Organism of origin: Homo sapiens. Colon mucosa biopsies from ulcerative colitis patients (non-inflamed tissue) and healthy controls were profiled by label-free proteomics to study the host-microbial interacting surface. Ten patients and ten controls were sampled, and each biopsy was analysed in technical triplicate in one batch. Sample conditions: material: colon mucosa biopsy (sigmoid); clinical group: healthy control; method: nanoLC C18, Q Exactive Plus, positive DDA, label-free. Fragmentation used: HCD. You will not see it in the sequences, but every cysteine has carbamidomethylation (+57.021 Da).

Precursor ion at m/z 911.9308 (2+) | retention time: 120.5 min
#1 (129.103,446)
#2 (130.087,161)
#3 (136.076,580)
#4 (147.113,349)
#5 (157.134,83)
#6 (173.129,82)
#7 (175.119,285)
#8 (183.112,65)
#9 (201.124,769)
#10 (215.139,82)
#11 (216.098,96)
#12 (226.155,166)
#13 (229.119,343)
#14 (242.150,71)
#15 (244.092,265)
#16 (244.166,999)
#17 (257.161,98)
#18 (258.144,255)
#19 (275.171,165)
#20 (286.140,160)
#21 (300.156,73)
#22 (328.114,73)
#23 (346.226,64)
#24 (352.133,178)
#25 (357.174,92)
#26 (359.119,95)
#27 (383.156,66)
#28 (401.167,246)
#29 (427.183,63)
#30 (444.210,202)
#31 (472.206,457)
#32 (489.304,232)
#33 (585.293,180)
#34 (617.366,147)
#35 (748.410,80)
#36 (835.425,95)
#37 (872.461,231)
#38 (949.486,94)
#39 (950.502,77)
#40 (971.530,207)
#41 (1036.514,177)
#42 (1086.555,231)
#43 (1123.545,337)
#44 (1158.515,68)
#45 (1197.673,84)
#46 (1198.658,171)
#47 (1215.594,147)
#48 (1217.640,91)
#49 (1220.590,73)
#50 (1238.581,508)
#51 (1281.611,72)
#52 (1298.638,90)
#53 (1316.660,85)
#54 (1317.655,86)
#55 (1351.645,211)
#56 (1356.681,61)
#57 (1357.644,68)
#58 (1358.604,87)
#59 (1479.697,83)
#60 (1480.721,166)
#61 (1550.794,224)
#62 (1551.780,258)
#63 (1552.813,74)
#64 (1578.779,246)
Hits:
1. N(deam)LGDALDSSNSMQTIQK | 99%
Molecular formula: C73H123N21O31S
Theoretical neutral mass: 1821.8415 Da
Precursor mass error: +3.1 ppm
Protein match: Keratin, type I cytoskeletal 18 (KRT18, P05783)
Position in protein: 391-407
Species: Homo sapiens
Precursor neutral mass: 1821.847 Da
Fragment ions:
y(1)-H2O: 129.10
y(1)-NH3: 130.09
y(1): 147.11
a(2): 201.12
int TI: 215.14
b(2): 229.12
int IQ: 242.15
int GDA: 244.09
y(2)-H2O: 257.16
a(3): 258.14
y(2): 275.17
b(3): 286.14
int DAL: 300.16
b(4)-H2O: 383.16
b(4): 401.17
a(5): 444.21
b(5): 472.21
y(4): 489.30
b(6): 585.29
y(5): 617.37
y(6): 748.41
y(7): 835.43
y(8): 949.49
y(9): 1036.51
y(10): 1123.55
y(11): 1238.58
y(12): 1351.65